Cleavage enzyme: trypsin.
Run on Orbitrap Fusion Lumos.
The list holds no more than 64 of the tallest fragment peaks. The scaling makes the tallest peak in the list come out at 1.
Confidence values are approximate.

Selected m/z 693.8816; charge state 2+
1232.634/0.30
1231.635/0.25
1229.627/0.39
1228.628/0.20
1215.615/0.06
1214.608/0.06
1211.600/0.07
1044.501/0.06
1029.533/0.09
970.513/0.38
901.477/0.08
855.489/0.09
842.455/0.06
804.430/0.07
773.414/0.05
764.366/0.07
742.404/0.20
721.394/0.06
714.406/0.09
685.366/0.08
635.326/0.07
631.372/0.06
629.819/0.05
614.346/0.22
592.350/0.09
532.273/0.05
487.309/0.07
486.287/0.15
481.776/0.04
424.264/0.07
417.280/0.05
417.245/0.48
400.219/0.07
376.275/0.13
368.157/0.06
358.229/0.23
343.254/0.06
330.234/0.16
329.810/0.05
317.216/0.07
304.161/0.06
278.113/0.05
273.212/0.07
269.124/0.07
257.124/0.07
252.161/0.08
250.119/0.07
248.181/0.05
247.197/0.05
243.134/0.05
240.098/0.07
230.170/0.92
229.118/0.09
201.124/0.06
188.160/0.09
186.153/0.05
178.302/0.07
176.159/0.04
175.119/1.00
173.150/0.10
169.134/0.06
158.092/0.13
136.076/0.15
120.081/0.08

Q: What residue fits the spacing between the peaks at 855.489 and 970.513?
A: That is a gap of 115.024, so it matches aspartate (D) (residue mass 115.027).

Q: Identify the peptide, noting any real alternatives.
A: [TMT6plex]-QQQQLDLER, probability 99%

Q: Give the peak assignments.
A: {"y1-NH3": 158.092, "y1": 175.119, "internal-LD-CO": 201.124, "internal-LD": 229.118, "intact tag": 230.170, "internal-LE": 243.134, "internal-QQ": 257.124, "y2": 304.161, "a1": 330.234, "b1": 358.229, "y3-NH3": 400.219, "y3": 417.245, "b2": 486.287, "y4": 532.273, "b3": 614.346, "prec-NH3++": 685.366, "a4": 714.406, "b4": 742.404, "y6": 773.414, "b5": 855.489, "y7": 901.477, "b6": 970.513, "y8": 1029.533}

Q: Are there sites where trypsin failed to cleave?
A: Count: 0.